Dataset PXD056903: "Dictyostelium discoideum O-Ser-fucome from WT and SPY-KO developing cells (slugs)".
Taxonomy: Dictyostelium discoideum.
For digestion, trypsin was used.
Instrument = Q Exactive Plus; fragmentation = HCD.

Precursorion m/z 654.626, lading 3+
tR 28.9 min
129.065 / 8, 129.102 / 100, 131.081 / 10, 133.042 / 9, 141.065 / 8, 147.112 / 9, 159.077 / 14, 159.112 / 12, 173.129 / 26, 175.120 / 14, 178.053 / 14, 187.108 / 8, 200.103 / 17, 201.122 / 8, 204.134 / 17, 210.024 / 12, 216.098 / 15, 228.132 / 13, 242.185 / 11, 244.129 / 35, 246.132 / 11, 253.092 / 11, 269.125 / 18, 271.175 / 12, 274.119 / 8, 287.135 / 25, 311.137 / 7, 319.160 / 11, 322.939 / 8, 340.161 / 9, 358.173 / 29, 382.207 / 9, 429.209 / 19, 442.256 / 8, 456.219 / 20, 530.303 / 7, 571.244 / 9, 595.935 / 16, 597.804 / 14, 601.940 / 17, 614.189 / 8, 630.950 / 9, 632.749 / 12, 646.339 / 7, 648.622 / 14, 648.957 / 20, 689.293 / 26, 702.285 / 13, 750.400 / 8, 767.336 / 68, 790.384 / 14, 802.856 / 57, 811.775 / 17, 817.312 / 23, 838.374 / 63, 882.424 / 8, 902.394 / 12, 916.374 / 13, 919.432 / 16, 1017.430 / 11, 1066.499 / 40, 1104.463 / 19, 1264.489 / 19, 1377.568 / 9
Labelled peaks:
internal AG 129.065
y1-H2O 129.102
a2 131.081
Imm-C(cam) 133.042
b2-H2O 141.065
y1 147.112
b2 159.077
internal TV-CO 173.129
y2-NH3 187.108
internal QA 200.103
internal TV 201.122
y2 204.134
internal SQ 216.098
internal AGV 228.132
internal DH 253.092
b3-H2O 269.125
internal LC[Carbamidomethyl] 274.119
b3 287.135
y3 319.160
b4-H2O 340.161
b4 358.173
b5 429.209
y4 456.219
y5 571.244
y17³⁺ 601.940
y18³⁺ 630.950
y11²⁺ 632.749
p-H2O³⁺ 648.622
p-NH3³⁺ 648.957
y12²⁺ 689.293
y6 702.285
y14²⁺ 767.336
y15²⁺ 802.856
y7 817.312
y16²⁺ 838.374
y17²⁺ 902.394
y8 916.374
y9 1017.430
y10 1104.463
y11 1264.489
y12 1377.568
Interpretation: ASQAAGVLC[Carbamidomethyl]STVDMDHDGK
ID confidence: confident, 99%
Next best: nothing close
PTMs: carbamidomethylation on C9
Chemical formula: C78H128N24O31S2
Calculated mass: 1960.8619 Da
Backbone bonds with an ion: 17 of 18
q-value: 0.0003
Measured neutral mass: 1960.856 Da
Order not fixed by the main ion series: G6-V7